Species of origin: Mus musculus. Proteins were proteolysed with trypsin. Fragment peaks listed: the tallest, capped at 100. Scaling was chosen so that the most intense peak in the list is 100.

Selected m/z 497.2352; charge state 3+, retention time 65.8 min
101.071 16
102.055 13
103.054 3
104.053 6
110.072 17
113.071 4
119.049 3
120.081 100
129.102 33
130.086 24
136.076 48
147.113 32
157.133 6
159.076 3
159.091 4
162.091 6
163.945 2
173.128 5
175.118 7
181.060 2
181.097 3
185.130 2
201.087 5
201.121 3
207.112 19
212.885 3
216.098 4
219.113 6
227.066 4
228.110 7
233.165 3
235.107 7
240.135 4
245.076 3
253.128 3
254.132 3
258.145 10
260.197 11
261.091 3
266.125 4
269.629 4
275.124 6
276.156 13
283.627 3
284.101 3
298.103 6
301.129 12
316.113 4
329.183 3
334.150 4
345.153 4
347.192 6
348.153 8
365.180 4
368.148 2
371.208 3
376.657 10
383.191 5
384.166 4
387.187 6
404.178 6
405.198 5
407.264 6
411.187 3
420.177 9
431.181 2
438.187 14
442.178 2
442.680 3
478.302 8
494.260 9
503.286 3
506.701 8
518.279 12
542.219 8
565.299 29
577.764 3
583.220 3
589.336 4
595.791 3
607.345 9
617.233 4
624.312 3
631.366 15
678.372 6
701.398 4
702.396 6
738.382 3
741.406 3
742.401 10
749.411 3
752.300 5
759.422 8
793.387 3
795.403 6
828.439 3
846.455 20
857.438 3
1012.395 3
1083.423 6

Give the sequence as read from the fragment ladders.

In neutral form, the 3+ precursor at m/z 497.2352 has a mass of 1488.684 Da.

y series, read from the C-terminus, starting from water plus a proton (19.018):
y1 147.113: +128.095 = K
y2 260.197: +113.084 = L/I
y3 407.264: +147.067 = F
y4 478.302: +71.038 = A
y5 607.345: +129.043 = E
y6 738.382: +131.037 = M
y7 795.403: +57.021 = G
From: last y ion; to: whole peptide (MH+); difference: 694.29 = a gap, left open

b ions: N-terminus first, starting mass one proton (1.007):
b2 301.129: +300.122 = a gap that fits H + Y, or N + W (order open)
b3 438.187: +137.058 = H
b(n) 752.300: +314.113 = a gap, left open
b(n) 1012.395: +260.095 = a gap that fits E + M (order open)
b(n) 1083.423: +71.028 = A
Whole peptide (MH+, less water) minus the last b ion: 388.26 = a gap, left open

Across the two ladders, b 438.187 to the complement of y 795.403: 257.11 = a gap that fits A + W, or E + Q (order open)

Reading, N- to C-terminus: [300.122]H[257.11]GMEAFLK (unresolved stretches are given as masses). Mass does not tell L from I, so L stands for either.

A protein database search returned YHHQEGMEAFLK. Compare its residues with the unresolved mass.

YH accounts for the 300.122 gap (calc. 300.122).
QE accounts for the 257.11 gap (calc. 257.101).
Total: 1488.682 Da calculated, 1488.684 Da from the precursor.

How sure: 99%
Peaks accounted for:
101.07: imm. Q
102.06: imm. E
104.05: imm. M
110.07: imm. H
120.08: imm. F
129.10: y1-H2O
130.09: y1-NH3
136.08: imm. Y
147.11: y1
201.09: internal EA
219.11: internal AF
260.20: y2
261.09: internal ME
266.13: internal HQ
275.12: internal HH
283.63: b4^2+
301.13: b2
348.15: b5^2+
368.15: b6-NH3^2+
376.66: b6^2+
407.26: y3
420.18: b3-H2O
438.19: b3
442.18: b7^2+
442.68: b7^2+ isotope
478.30: y4
506.70: b8^2+
542.22: b9^2+
589.34: y5-H2O
607.35: y5
738.38: y6
752.30: b6
795.40: y7
1012.40: b8
1083.42: b9
Further peaks fit a co-eluting peptide: EDAIAFAEK [z=2] - b2 245.08, y2 276.16, b3 316.11, y3 347.19, y4 494.26, y5 565.30